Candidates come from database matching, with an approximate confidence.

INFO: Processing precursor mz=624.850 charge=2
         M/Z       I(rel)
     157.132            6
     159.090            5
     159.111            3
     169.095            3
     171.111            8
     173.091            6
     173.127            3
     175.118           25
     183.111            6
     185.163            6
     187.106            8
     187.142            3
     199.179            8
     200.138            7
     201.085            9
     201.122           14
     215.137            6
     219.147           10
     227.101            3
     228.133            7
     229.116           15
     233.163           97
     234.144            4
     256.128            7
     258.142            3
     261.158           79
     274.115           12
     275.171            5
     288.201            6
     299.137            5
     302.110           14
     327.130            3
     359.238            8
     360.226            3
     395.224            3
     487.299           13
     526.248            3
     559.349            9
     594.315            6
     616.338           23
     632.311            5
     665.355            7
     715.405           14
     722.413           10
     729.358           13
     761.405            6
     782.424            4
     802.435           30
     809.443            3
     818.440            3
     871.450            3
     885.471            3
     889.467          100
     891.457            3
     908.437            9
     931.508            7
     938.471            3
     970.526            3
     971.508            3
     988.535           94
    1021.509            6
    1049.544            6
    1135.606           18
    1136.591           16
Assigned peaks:
- int. VS-CO, 159.111
- int. VS-H2O, 169.095
- y1, 175.118
- int. VS, 187.106
- int. VE-CO, 201.122
- int. VE, 229.116
- a2, 233.163
- b2, 261.158
- y2, 288.201
- y3, 359.238
- b3, 360.226
- y4, 487.299
- y5, 616.338
- y6, 715.405
- y7, 802.435
- y8-H2O, 871.450
- y8, 889.467
- y9-H2O, 970.526
- y9-NH3, 971.508
- y9, 988.535
- y10, 1135.606
Best candidate: IFVSSVEQAIR
Estimated probability: 0.99
Modifications: none | Share of listed intensity explained: 68% | Bonds covered: 10 of 10 | Measured neutral mass: 1247.685 Da | Residues the ladder does not order: none

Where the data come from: The proteins had been digested by trypsin. Instrument: Q Exactive.